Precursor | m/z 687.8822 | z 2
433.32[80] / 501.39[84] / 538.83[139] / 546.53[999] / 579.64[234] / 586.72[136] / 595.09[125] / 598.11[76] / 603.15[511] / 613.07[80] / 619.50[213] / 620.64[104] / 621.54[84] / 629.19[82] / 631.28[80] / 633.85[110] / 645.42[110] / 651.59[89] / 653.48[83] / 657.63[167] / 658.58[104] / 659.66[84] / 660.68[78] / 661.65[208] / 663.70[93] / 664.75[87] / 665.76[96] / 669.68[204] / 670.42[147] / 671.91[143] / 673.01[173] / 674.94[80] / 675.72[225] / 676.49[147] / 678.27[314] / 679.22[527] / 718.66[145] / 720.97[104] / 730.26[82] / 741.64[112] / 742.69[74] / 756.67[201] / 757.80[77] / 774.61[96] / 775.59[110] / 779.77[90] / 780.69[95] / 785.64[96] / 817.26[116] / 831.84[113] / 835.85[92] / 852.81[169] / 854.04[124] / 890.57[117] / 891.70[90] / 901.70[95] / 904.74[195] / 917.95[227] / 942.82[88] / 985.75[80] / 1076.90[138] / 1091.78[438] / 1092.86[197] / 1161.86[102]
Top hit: AVLPYLVWSNGR (0.95)
Elemental formula: C65H99N17O16; Calculated monoisotopic mass: 1373.7456 Da; Precursor error: +3.1 ppm; Share of listed intensity explained: 38%; Bonds covered: 5 of 11; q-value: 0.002; Precursor neutral mass: 1373.750 Da; Order taken from the database: A1-V2, P4-L6, S9-R12
Ion assignments: 433.32 is y4 | 546.53 is y9^2+ | 603.15 is y10^2+ | 619.50 is y5 | 620.64 is y5 M+1 | 657.63 is b6 | 679.22 is p-18^2+ | 718.66 is y6 | 756.67 is b7 | 757.80 is b7 M+1 | 942.82 is b8 | 1091.78 is y9 | 1092.86 is y9 M+1

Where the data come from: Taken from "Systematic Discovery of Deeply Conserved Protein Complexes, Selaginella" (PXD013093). Biological source: Selaginella moellendorffii. The sample: run type: fraction series; material: green tissue; extract: native protein extract, size exclusion chromatography; fraction: SEC fraction 04. The protease here was trypsin. Spectra from Orbitrap Fusion Lumos. Low-resolution MS/MS; allow 0.5 m/z on fragment masses.